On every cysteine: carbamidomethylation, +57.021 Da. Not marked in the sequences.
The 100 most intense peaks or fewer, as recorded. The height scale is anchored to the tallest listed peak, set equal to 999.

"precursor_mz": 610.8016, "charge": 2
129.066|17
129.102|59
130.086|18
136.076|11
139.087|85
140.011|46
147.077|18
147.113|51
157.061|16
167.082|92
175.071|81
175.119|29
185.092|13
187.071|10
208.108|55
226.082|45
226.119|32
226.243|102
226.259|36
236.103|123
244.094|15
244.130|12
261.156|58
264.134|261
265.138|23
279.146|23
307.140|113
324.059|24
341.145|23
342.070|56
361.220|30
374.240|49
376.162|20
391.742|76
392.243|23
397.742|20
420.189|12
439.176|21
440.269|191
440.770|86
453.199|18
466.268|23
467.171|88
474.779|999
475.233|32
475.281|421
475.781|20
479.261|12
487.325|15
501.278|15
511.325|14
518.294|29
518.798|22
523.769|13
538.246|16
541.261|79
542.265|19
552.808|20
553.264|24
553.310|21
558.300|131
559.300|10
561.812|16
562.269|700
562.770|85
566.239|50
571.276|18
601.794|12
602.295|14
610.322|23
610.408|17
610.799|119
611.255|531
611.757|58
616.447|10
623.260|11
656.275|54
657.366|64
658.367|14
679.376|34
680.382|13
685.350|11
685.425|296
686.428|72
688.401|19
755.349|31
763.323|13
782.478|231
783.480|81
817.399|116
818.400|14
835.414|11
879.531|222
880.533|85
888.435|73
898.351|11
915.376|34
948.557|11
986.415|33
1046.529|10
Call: SSS[Phospho]PPPTILNK, 99%
Mods: phosphorylation on S3
Elemental formula: C50H86N13O20P
Calculated mass: 1219.5850 Da
Mass error: +3.0 ppm
Cleavages seen: 8 of 10
Observed mass: 1219.589 Da
Order not shown by the fragments: P6-T7
Annotation: y9-98^2+ 474.779, y9-98^2+ M+1 475.281, y6 685.425, y7 782.478, y8 879.531, y8^2+ 440.269, precursor^2+ 610.799, y8^2+ M+1 440.770, y8 M+1 880.533, b2 175.071, y7 M+1 783.480, y7^2+ 391.742, y6 M+1 686.428, y1-18 129.102, y2 261.156, b3 342.070, y1 147.113, y3 374.240, y10-98^2+ 518.294, b3-18 324.059, y7^2+ M+1 392.243, b4-98 341.145, y10-98^2+ M+1 518.798, y9-98^2+ M+2 475.781, y1-17 130.086, a2 147.077, b2-18 157.061, precursor-98^2+ 561.812, y4 487.325, b3-98 244.094, precursor-18^2+ M+1 602.295, y9^2+ 523.769, precursor-18^2+ 601.794, y2-17 244.130, y9-98 948.557, y9 1046.529

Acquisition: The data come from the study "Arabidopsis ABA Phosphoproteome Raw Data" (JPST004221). Sample: Arabidopsis thaliana. The sample: strain: Col-0; genotype: wild type; material: shoot; treatment: abscisic acid (ABA); dose: 50 µM; time: 90 min; extract: phosphopeptide enrichment (HAMMOC). Proteins were proteolysed with trypsin. The mass spectrometer used was Q Exactive, with HCD as the fragmentation method.